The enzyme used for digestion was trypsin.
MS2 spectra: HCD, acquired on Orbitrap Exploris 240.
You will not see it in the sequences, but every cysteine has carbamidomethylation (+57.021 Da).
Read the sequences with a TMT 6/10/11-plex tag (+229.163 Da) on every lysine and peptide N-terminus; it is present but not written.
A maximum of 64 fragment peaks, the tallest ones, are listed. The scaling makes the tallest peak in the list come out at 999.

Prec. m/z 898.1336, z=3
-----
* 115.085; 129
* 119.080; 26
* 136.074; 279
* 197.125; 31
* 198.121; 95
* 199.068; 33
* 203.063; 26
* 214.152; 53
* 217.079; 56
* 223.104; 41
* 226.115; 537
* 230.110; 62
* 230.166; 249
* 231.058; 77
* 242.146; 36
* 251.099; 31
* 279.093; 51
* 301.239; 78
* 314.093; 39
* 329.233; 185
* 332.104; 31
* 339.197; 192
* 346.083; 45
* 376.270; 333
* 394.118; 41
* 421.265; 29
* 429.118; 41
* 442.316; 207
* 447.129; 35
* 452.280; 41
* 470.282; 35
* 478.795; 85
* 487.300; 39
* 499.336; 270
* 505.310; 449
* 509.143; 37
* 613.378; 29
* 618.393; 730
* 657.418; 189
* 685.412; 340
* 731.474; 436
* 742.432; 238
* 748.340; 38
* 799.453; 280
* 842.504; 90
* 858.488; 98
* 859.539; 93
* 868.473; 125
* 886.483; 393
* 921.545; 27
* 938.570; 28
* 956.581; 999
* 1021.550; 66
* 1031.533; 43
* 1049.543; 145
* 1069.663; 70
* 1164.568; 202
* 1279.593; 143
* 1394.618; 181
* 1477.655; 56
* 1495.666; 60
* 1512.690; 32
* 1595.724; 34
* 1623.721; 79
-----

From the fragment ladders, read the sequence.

With m/z 898.1336 and charge 3+, the precursor has a neutral mass of 2691.379 Da.

Starting from water plus a proton (19.018), the y series reads from the C-terminus:
y1 376.270: +357.252 = K(+229.16)
y2 505.310: +129.040 = E
y3 618.393: +113.083 = L/I
y4 731.474: +113.081 = L/I
y5 859.539: +128.065 = Q
y6 956.581: +97.042 = P
y7 1069.663: +113.082 = L/I
The last y ion falls 1622.72 short of MH+, which corresponds to residues not identified by this step

From a start of one proton (1.007), the b ions read from the N-terminal end:
b1 329.233: +328.226 = V with the terminal +229.16
b2 442.316: +113.083 = L/I
b3 499.336: +57.020 = G
b4 685.412: +186.076 = W
b5 742.432: +57.020 = G
b6 799.453: +57.021 = G
b7 886.483: +87.030 = S
b8 1049.543: +163.060 = Y
b9 1164.568: +115.025 = D
b10 1279.593: +115.025 = D
b11 1394.618: +115.025 = D
b12 1495.666: +101.048 = T
b13 1623.721: +128.055 = Q

The matched peptide reads VLGWGGSYDDDTQLPQILEK and has a calculated mass of 2691.416 Da. Note that the steps do not separate L from I.

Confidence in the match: confident
Explained peaks:
m/z 136.074: Imm-Y
m/z 198.121: internal PQ-CO
m/z 199.068: internal DT-H2O
m/z 203.063: internal DD-CO
m/z 214.152: internal QL-CO
m/z 217.079: internal DT
m/z 223.104: internal SY-CO
m/z 226.115: internal PQ
m/z 230.110: internal TQ
m/z 230.166: whole tag
m/z 231.058: internal DD
m/z 242.146: internal QL
m/z 251.099: internal SY
m/z 279.093: internal YD
m/z 301.239: a1
m/z 314.093: internal DDT-H2O
m/z 329.233: b1
m/z 332.104: internal DDT
m/z 339.197: internal QLP
m/z 346.083: internal DDD
m/z 376.270: y1
m/z 394.118: internal YDD
m/z 421.265: y5-H2O++
m/z 442.316: b2
m/z 447.129: internal DDDT
m/z 452.280: internal LPQI
m/z 470.282: y6-NH3++
m/z 478.795: y6++
m/z 487.300: y2-H2O
m/z 499.336: b3
m/z 505.310: y2
m/z 509.143: internal YDDD
m/z 618.393: y3
m/z 657.418: a4
m/z 685.412: b4
m/z 731.474: y4
m/z 742.432: b5
m/z 799.453: b6
m/z 842.504: y5-NH3
m/z 858.488: a7
m/z 859.539: y5
m/z 868.473: b7-H2O
m/z 886.483: b7
m/z 938.570: y6-H2O
m/z 956.581: y6
m/z 1021.550: a8
m/z 1031.533: b8-H2O
m/z 1049.543: b8
m/z 1069.663: y7
m/z 1164.568: b9
m/z 1279.593: b10
m/z 1394.618: b11
m/z 1477.655: b12-H2O
m/z 1495.666: b12
m/z 1595.724: a13
m/z 1623.721: b13